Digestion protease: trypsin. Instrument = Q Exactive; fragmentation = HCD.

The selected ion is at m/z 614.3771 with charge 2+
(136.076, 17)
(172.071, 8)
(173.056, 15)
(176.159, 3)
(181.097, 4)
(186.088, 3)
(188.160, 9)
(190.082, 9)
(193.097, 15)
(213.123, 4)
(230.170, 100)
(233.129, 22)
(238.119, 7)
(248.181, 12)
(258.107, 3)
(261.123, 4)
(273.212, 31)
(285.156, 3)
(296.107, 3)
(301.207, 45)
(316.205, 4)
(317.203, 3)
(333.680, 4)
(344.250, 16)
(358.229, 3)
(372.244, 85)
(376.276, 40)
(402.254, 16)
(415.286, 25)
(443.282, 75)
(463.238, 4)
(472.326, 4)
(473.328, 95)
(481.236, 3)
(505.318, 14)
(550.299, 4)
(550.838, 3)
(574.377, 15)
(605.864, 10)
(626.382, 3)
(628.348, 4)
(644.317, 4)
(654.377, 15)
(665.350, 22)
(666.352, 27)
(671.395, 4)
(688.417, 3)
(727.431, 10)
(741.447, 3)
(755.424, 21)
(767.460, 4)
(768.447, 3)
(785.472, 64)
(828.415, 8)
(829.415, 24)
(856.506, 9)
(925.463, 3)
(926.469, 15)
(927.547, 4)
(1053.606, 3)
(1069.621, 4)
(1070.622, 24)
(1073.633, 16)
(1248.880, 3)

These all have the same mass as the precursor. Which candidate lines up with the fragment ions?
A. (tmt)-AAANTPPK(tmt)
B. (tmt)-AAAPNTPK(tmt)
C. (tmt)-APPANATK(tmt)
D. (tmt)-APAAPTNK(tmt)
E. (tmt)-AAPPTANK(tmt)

The answer is B. Ion types: b and y; matched: 9 for A, 12 for B, 3 for C, 4 for D and 5 for E.

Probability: 0.99
Assigned peaks: 376.28 is y1, 473.33 is y2, 574.38 is y3, 688.42 is y4, 785.47 is y5, 856.51 is y6, 927.55 is y7, 301.21 is b1, 372.24 is b2, 443.28 is b3, 654.38 is b5, 755.42 is b6, 671.40 is y4-NH3, 767.46 is y5-H2O, 768.45 is y5-NH3, 273.21 is a1, 344.25 is a2, 415.29 is a3, 626.38 is a5, 727.43 is a6, 605.86 is precursor-NH3++, 230.17 is cleaved tag